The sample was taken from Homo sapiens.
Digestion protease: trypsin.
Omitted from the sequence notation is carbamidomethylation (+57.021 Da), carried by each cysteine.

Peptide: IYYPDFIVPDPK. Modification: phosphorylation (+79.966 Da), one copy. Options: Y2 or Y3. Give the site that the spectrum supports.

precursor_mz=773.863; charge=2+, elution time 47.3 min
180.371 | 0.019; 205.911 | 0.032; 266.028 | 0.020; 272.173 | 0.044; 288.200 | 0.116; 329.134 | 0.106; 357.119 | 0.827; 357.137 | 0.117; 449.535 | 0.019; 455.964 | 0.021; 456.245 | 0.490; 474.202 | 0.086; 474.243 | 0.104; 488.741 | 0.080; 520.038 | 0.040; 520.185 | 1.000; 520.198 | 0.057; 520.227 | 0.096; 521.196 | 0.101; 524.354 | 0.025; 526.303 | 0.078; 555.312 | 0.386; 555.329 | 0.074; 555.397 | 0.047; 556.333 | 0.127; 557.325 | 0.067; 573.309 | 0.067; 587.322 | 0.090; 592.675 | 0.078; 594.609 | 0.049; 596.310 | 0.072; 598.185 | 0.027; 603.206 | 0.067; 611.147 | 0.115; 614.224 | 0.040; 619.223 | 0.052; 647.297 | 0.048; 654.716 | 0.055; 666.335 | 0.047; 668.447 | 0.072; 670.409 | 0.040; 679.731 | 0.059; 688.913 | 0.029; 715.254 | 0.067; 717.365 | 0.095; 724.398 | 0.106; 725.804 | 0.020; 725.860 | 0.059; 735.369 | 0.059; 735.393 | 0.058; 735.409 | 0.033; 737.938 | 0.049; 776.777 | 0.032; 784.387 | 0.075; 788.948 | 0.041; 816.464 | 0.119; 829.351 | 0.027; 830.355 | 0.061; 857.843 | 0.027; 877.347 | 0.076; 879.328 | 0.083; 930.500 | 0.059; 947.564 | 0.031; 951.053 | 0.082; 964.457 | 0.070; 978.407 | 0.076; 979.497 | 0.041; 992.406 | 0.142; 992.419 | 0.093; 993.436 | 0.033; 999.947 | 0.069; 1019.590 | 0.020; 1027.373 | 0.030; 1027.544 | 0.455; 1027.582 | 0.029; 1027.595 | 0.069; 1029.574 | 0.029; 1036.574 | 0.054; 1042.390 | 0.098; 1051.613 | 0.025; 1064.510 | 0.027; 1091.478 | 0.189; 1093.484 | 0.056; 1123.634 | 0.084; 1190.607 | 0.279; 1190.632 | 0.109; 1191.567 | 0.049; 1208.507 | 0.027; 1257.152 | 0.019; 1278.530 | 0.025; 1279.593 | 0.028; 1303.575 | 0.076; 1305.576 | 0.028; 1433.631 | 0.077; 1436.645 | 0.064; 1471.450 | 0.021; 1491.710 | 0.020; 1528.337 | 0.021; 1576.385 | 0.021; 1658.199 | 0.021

The ions b2+ at 357.119 and y10+ at 1190.607 fit Y2 and not Y3. The modification is assigned to Y2: IY(ph)YPDFIVPDPK.

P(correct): 0.99
Peak identities:
| m/z | ion |
|---|---|
| 357.12 | b2+ |
| 456.25 | y4+ |
| 520.19 | b3+ |
| 555.31 | y5+ |
| 879.33 | b6+ |
| 930.50 | y8+ |
| 992.42 | b7+ |
| 1027.54 | y9+ |
| 1091.48 | b8+ |
| 1190.61 | y10+ |
| 1303.58 | b10+ |
| 1433.63 | y11+ |